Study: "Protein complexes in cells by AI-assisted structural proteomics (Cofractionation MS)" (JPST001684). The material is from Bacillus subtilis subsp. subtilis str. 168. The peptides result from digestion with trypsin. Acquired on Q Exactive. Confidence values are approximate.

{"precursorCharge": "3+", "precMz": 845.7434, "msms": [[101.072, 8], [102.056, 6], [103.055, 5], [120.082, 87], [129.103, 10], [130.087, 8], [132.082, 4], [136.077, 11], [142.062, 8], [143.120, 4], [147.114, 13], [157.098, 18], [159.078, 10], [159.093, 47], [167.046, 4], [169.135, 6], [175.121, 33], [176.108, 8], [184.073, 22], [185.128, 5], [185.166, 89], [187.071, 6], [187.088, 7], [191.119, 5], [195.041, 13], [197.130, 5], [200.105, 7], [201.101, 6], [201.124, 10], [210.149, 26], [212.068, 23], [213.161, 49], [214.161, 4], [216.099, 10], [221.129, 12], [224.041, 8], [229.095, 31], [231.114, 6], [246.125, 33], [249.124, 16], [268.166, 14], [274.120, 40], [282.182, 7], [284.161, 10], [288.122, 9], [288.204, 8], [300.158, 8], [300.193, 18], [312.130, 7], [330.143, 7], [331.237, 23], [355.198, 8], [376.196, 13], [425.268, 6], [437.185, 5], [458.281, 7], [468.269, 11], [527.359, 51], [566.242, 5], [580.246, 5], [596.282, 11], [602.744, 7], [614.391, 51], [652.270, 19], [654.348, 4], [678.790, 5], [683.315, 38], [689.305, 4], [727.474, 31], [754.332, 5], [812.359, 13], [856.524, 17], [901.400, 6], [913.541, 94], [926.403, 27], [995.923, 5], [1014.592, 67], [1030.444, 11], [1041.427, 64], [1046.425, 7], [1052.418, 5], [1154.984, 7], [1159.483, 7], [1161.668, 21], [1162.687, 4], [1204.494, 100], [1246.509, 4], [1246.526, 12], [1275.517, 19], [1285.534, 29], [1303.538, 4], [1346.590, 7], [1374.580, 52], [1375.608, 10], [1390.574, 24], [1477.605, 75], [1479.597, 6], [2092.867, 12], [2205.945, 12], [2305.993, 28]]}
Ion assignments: y1 = 147.114, y3 = 331.237, y5 = 527.359, y6 = 614.391, y7 = 727.474, y8 = 856.524, y9 = 913.541, y10 = 1014.592, y11 = 1161.668, b2 = 157.098, b7 = 754.332, b8 = 901.400, b9 = 1030.444, b10 = 1159.483, b10++ = 580.246, b11 = 1246.509, b12 = 1303.538, b12++ = 652.270, b13 = 1374.580, y1-NH3 = 130.087, b12-H2O = 1285.534, b13-H2O++ = 678.790, b19-H2O++ = 995.923, a2 = 129.103, a13 = 1346.590, int SGA = 216.099, int PVA = 268.166, int SPV = 284.161, int TGE = 288.122, int GEI = 300.158, int SPVA = 355.198, immonium Q = 101.072, immonium E = 102.056, immonium F = 120.082
Top candidate: VGAQNM[+15.9949]HFEESGAFTGEISPVALK
Probability: 0.99
Alternative assignments: none close
Formula: C111H171N29O37S; Error: -1.1 ppm; Matched intensity: 39%; From protein: Triosephosphate isomerase (tpiA, P27876); Species: Bacillus subtilis; Observed mass: 2534.208 Da